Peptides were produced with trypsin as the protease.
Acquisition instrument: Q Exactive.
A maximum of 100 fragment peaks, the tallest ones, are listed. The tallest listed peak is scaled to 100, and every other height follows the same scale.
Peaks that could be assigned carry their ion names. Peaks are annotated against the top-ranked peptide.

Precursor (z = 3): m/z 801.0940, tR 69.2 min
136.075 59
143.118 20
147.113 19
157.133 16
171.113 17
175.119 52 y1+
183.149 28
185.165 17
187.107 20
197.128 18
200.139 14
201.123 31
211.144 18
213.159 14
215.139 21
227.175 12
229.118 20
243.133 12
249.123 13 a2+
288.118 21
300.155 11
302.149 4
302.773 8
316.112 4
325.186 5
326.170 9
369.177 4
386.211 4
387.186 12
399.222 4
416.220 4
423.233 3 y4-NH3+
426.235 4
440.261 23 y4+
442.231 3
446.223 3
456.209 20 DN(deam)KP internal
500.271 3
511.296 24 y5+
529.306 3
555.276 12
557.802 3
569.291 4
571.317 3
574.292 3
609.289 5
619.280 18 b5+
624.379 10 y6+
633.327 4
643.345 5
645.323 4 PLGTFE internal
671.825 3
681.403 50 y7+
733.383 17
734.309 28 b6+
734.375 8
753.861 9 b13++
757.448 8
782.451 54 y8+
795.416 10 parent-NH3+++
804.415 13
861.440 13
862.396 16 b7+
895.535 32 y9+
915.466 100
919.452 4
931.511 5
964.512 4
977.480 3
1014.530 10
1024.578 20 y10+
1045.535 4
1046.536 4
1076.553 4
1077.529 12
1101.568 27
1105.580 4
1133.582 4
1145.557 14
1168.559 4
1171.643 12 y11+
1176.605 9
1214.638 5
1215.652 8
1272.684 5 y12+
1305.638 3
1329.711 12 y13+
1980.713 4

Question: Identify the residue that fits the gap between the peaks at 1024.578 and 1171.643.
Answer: For a gap of 147.065, the match is phenylalanine (F), with residue mass 147.068.

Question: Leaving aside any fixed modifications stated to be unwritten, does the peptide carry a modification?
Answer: Yes. Present: deamidation on N6.

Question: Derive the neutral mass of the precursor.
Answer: (m/z − 1.00728) × 3 = 2400.260 Da.

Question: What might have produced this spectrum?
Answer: EFARDN(deam)KPLGTFELTGIAPAPR
Estimated probability: 98%
Runners-up: none in contention

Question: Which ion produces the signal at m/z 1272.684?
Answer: At m/z 1272.684 the ion is y12+, which denotes the last 12 residues (TFELTGIAPAPR), charge 1+.

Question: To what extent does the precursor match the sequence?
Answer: Expected m/z 801.0885; deviation +6.8 ppm.